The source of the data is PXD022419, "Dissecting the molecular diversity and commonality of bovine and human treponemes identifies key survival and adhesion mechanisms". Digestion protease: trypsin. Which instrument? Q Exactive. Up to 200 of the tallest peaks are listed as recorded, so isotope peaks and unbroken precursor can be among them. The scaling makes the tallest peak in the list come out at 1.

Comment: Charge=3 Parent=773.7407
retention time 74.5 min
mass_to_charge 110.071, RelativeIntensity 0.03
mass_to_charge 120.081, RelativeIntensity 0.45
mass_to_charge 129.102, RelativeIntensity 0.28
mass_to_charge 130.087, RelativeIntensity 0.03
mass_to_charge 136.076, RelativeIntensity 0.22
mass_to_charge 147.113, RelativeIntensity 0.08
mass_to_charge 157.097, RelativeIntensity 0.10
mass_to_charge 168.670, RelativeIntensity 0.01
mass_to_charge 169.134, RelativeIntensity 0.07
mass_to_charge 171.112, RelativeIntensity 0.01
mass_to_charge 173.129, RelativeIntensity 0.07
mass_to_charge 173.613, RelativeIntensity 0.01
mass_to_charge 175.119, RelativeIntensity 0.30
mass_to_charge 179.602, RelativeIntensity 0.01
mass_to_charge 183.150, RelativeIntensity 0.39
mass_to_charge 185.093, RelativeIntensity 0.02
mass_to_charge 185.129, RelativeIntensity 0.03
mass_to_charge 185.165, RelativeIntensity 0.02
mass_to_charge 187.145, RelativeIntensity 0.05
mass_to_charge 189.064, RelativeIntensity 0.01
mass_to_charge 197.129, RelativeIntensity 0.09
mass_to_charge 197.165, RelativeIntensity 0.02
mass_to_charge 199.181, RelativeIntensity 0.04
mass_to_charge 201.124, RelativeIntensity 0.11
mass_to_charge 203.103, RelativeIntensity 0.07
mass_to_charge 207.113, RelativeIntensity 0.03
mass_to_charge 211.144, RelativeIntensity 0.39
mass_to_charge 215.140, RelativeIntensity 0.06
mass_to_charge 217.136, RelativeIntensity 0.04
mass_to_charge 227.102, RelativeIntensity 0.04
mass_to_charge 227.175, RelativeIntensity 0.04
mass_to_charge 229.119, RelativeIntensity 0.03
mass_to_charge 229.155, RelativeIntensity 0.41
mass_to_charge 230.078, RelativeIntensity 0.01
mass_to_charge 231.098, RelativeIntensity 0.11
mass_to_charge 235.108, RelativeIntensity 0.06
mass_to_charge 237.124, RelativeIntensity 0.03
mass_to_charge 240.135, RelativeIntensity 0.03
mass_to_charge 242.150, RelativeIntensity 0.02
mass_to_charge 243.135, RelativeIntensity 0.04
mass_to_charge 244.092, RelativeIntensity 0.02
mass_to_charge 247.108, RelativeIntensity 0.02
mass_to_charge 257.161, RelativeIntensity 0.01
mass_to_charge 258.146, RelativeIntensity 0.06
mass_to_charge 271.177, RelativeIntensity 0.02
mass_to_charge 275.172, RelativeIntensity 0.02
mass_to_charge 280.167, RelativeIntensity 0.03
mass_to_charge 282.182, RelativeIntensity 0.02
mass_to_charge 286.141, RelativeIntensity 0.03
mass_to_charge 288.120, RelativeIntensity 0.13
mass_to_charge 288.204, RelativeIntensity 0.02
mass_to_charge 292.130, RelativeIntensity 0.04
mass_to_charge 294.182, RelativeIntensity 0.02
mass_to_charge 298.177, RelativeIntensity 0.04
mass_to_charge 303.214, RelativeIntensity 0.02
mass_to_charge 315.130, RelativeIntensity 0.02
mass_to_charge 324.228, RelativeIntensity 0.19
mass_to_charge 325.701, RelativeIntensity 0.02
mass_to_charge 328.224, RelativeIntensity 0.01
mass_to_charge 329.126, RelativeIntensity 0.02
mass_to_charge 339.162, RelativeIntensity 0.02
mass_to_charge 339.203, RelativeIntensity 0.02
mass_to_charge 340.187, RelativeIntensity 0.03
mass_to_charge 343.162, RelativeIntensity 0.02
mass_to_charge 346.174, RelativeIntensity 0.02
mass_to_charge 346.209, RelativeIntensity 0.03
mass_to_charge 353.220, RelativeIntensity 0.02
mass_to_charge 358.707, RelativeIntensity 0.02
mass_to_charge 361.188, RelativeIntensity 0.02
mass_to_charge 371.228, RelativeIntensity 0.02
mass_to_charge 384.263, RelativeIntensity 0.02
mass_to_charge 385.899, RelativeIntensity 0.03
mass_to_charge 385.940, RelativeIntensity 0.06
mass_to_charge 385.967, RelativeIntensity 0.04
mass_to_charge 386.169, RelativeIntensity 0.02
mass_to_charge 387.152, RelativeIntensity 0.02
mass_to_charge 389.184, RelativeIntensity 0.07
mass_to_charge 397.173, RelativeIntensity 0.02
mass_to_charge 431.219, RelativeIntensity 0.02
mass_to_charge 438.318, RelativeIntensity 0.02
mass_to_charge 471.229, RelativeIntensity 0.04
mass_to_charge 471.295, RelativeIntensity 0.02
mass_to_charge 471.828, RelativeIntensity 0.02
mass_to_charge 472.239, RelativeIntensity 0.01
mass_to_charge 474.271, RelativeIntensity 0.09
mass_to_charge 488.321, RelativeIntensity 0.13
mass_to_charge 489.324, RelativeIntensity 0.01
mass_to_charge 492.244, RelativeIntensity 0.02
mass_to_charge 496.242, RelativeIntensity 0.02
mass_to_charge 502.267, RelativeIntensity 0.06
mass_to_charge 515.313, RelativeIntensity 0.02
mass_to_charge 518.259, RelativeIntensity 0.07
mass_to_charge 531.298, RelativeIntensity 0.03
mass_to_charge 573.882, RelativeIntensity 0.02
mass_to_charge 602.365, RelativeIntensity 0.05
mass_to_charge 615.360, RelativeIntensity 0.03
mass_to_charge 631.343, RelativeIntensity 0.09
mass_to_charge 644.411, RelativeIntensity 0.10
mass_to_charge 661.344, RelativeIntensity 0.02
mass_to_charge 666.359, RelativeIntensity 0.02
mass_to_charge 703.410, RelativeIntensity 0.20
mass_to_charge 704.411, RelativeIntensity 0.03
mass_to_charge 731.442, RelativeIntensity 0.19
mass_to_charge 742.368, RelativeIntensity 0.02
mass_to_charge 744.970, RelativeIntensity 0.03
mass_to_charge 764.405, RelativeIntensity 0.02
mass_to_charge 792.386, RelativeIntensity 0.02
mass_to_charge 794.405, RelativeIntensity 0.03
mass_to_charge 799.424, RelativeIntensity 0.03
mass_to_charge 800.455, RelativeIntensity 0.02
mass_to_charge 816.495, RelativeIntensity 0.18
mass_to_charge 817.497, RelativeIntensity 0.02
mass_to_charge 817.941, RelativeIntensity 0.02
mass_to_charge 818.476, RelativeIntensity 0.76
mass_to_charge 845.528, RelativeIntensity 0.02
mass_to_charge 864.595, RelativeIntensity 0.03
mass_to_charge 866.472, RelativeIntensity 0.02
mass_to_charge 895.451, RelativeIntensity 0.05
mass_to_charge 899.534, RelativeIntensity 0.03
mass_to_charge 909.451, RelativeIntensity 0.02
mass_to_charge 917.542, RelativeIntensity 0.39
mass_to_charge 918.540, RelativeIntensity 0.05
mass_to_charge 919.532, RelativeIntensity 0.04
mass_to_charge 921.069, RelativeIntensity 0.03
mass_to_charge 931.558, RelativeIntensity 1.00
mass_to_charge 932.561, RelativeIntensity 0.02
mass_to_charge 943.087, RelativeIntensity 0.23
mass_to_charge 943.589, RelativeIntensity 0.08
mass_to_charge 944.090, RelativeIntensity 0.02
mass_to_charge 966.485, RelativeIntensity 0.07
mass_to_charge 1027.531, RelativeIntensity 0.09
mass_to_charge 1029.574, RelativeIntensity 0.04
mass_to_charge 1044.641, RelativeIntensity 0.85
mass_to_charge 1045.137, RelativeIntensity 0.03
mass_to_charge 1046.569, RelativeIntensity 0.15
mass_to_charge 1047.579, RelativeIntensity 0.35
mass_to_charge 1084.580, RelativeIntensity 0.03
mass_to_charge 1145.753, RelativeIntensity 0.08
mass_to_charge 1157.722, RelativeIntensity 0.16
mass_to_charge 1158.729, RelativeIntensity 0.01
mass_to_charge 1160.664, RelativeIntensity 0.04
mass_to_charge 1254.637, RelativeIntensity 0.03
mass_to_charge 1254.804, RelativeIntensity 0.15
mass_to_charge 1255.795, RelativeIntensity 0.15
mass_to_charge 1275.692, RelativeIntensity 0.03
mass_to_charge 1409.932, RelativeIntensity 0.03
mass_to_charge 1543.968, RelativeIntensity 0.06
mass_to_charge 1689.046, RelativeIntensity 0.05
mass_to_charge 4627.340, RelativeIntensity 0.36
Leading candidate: KEELLEGVEIGGVATYLGDAQK
Certainty: probable, 90%
PTMs: none; Chemical formula: C102H167N25O36; Precursor error: -0.1 ppm; Explained intensity: 10%; Cleavages seen: 11 of 21; From protein: Pyridine nucleotide-disulfide oxidoreductase (FUT82_17000, A0A0B7GSM5); Location: 780-801; Precursor neutral mass: 2318.200 Da; Stretches of unproven order: K1-E2, E3-G7, V8-E9, I10-V13, G18-D19
Peak assignments: y1-18 (129.102), y1-17 (130.087), imm Y (136.076), y1 (147.113), b3-18^2+ (185.093), b2-18 (240.135), y2-18 (257.161), b2 (258.146), y2 (275.172), b5-18^2+ (298.177), y3 (346.209), y5 (518.259), y6 (631.343), y7 (794.405), b7 (799.424), y8 (895.451), y9 (966.485), b9 (1027.531)
Probably mixed in: SGFPIILSSGVSLLR/2 at m/z 773.45, with y1 (175.119), y2 (288.204), b3 (292.130), b4 (389.184), y4 (488.321), b5 (502.267), y6 (644.411), y7 (731.442), y8 (818.476), y9 (931.558), y10 (1044.641), y11 (1157.722)